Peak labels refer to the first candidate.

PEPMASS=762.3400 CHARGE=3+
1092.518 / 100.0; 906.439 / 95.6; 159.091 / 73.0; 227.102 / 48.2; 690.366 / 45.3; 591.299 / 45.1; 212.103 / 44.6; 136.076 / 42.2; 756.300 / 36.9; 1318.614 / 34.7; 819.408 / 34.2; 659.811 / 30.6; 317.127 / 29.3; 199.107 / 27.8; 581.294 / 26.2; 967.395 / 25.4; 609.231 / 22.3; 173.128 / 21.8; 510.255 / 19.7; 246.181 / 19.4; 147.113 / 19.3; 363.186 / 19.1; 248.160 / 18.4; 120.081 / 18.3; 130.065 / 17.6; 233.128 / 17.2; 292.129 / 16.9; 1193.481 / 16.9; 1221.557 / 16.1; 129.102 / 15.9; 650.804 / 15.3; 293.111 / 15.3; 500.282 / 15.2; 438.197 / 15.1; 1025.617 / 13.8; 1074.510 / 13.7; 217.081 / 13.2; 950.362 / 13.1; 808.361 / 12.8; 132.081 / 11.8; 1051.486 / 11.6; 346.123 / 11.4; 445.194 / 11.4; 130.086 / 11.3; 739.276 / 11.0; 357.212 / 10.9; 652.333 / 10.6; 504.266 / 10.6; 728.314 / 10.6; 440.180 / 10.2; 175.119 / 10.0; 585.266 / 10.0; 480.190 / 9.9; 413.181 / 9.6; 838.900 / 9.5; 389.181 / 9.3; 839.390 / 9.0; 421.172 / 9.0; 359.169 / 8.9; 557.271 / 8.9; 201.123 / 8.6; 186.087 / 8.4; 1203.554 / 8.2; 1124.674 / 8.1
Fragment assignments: 120.081 imm. F, 129.102 y1-H2O, 130.086 y1-NH3, 136.076 imm. Y, 147.113 y1, 159.091 imm. W, 186.087 int(GQ), 199.107 int(PE-CO), 212.103 int(PN), 217.081 int(SE), 227.102 int(PE), 246.181 y2, 292.129 int(QY), 293.111 int(YE), 317.127 b3, 346.123 int(SEE), 357.212 y3-H2O, 359.169 int(FPN), 413.181 int(PEW), 421.172 int(QYE), 438.197 int(PNPE), 440.180 int(YEF), 445.194 int(EVSE), 480.190 b4, 504.266 y4, 591.299 y5, 609.231 b5, 650.804 y11-H2O 2+, 659.811 y11 2+, 690.366 y6, 739.276 b6-NH3, 756.300 b6, 819.408 y7, 838.900 y14 2+, 906.439 y8, 950.362 b8-NH3, 967.395 b8, 1074.510 y9-H2O, 1092.518 y9, 1193.481 b10, 1203.554 y10-H2O, 1221.557 y10, 1318.614 y11
Proposed sequence: MGQYEFPNPEWSEVSEEVK
Posterior probability: 99%
Calculated monoisotopic mass: 2283.9994 Da; Matched intensity: 79%; Protein match: MAP kinase-activated protein kinase 2 (MAPKAPK2, P49137); Protein positions: 281-299; Protein's organism: Homo sapiens; Order taken from the database: M1-Q3, P7-N8

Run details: Sample species: Homo sapiens. The digesting enzyme was trypsin. For these spectra the fragmentation method was HCD.